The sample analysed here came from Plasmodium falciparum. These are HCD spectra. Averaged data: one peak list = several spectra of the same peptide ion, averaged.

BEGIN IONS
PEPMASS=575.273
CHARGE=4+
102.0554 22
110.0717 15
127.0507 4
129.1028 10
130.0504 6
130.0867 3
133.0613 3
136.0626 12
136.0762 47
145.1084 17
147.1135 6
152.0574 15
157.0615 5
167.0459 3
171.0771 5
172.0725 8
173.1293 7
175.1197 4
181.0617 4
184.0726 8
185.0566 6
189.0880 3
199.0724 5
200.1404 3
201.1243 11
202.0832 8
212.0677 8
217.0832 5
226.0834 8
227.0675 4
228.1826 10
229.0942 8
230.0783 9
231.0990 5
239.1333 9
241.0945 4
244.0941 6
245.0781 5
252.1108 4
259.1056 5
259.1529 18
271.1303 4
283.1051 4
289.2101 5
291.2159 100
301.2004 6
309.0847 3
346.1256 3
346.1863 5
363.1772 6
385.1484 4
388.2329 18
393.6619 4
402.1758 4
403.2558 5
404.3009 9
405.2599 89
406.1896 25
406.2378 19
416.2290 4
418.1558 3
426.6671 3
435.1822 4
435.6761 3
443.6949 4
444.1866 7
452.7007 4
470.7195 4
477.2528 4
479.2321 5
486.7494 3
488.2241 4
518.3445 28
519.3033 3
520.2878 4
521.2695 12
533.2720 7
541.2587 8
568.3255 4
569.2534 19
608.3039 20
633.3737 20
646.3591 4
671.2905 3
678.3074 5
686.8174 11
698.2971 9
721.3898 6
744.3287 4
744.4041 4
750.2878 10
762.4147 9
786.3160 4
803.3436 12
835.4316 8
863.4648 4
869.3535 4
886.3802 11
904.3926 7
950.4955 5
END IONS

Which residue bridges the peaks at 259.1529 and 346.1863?
That is a gap of 87.0334, so it matches serine (S) (residue mass 87.0320).

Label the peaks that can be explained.
291.2159  y1 +K(itraq4)
405.2599  y2 +N
518.3445  y3 +I
633.3737  y4 +D
762.4147  y5 +E
863.4648  y6 +T
950.4955  y7 +S
259.1529  b1 +(itraq4)-N
346.1863  b2 +S
803.3436  b6
904.3926  b7 +T
388.2329  y2-NH3
744.4041  y5-H2O
671.2905  b5-NH3
786.3160  b6-NH3
886.3802  b7-H2O
241.0945  int GNS-H2O
259.1056  int GNS
346.1256  int TED
102.0554  Imm-E
145.1084  whole tag

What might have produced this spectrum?
(itraq4)-NSNNNDTVGNSSSTEDINK(itraq4)
Certainty: 0.99
Runners-up: none found